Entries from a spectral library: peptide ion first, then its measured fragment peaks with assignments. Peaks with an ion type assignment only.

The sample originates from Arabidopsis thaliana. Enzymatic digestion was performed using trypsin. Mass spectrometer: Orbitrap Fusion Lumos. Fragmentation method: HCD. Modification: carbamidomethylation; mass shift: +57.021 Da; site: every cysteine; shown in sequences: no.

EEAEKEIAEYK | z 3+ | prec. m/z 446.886
'129.102' '100' y1-H2O
'130.086' '18' y1-NH3
'136.075' '36' imm. Y
'147.112' '41' y1
'173.092' '16' int. EA-CO
'201.086' '31' int. EA
'241.081' '32' b2-H2O
'310.176' '99' y2
'312.119' '15' b3-H2O
'421.208' '33' y3-H2O
'439.219' '20' y3
'440.742' '24' y7++
'496.258' '20' y8-H2O++
'510.256' '91' y4
'540.782' '22' y9++
'623.339' '27' y5
'698.299' '56' b6-H2O
'752.382' '27' y6
ID confidence: 0.99

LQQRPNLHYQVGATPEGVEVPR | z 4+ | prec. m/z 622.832
'175.118' '58' y1
'227.102' '34' int. PE
'228.134' '38' int. NL
'272.171' '37' y2
'371.239' '35' y3
'441.738' '58' y8++
'494.276' '42' b8++
'500.281' '96' y4
'575.810' '25' b9++
'639.837' '82' b10++
'656.372' '100' y6
'689.371' '43' b11++
'717.883' '57' b12++
'718.386' '59' b12++ isotope
'753.401' '71' b13++
'785.416' '49' y7
'794.919' '53' b14-H2O++
'803.923' '35' b14++
'804.425' '45' b14++ isotope
'882.467' '46' y8
ID confidence: 0.99

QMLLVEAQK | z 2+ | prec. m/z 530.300
'129.102' '31' y1-H2O
'147.113' '35' y1
'185.165' '100' int. LV-CO
'213.160' '62' int. LV
'232.112' '23' a2
'242.096' '21' b2-H2O
'258.145' '25' y2-NH3
'260.107' '18' b2
'346.210' '24' y3
'355.181' '14' b3-H2O
'356.165' '29' b3-NH3
'373.190' '15' b3
'475.252' '48' y4
'521.294' '77' precursor-H2O++
'574.322' '67' y5
'687.400' '60' y6
'696.379' '20' b6-H2O
'800.491' '50' y7
ID confidence: 0.99

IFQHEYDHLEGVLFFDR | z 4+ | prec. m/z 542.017
'175.119' '39' y1
'233.165' '12' a2
'290.147' '15' y2
'292.646' '11' y4++
'437.215' '70' y3
'535.739' '21' b8++
'584.284' '74' y4
'592.281' '12' b9++
'656.803' '21' b10++
'685.314' '100' b11++
'697.372' '24' y5
'734.848' '34' b12++
ID confidence: 0.99

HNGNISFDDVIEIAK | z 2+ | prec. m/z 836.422
'147.113' '53' y1
'218.150' '72' y2
'235.083' '22' b2-NH3
'252.109' '100' b2
'328.187' '57' int. DVI
'331.234' '39' y3
'423.175' '31' b4
'427.256' '27' int. IEIA
'460.277' '32' y4
'536.257' '46' b5
'550.245' '45' b10++
'573.362' '20' y5
'1000.412' '72' b9
'1099.480' '78' b10
'1136.582' '27' y10
'1212.562' '22' b11
'1341.603' '45' b12
ID confidence: 0.99